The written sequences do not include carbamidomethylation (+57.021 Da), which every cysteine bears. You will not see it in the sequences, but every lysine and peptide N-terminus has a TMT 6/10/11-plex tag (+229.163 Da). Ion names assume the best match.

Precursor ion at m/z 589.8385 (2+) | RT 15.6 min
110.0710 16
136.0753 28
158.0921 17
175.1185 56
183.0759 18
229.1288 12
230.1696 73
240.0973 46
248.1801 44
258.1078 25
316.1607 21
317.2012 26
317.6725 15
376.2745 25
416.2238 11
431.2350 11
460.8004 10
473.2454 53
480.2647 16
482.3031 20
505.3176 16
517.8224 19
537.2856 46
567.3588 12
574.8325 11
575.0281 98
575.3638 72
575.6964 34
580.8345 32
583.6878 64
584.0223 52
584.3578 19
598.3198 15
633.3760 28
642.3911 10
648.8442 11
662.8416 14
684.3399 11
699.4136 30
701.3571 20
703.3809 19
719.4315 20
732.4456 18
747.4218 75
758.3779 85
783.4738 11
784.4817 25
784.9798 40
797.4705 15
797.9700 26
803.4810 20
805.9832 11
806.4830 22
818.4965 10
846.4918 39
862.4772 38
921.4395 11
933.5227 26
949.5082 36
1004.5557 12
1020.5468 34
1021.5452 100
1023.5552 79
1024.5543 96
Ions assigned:
| m/z | ion |
|---|---|
| 175.1185 | y1 +R |
| 642.3911 | y6 |
| 699.4136 | y7 +G |
| 862.4772 | y8 +Y |
| 317.2012 | b1 +S |
| 480.2647 | b2 +Y |
| 537.2856 | b3 +G |
| 747.4218 | b5 +PI |
| 846.4918 | b6 +V |
| 933.5227 | b7 +S |
| 1004.5557 | b8 +A |
| 158.0921 | y1-NH3 |
| 229.1288 | y2-NH3 |
| 316.1607 | y3-NH3 |
| 719.4315 | a5 |
| 818.4965 | a6 |
| 580.8345 | p-H2O++ |
| 136.0753 | imm. Y |
| 230.1696 | intact tag |
Shortlist:
  SYGPIVSAR, firm, 99%
Mods: only the fixed ones; Theoretical neutral mass: 1177.6658 Da; Precursor mass error: -2.9 ppm; Intensity explained: 29%; Bonds covered: 7 of 8; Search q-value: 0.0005; Protein match: RNA binding protein (CTHT_0023360, G0S4S5); Taxon: Chaetomium thermophilum; Measured neutral mass: 1177.662 Da

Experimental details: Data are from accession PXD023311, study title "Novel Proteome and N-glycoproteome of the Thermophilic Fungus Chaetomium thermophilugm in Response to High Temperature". The sample comes from Thermochaetoides thermophila. The sample: strain: CGMCC 3.17990; material: mycelium; medium: CCM medium; time: 3 days growth; temperature: 30, 50 and 55 °C mixed in one TMT set; fraction: 2. For digestion, trypsin was used. How were the spectra acquired? On Q Exactive Plus, using HCD.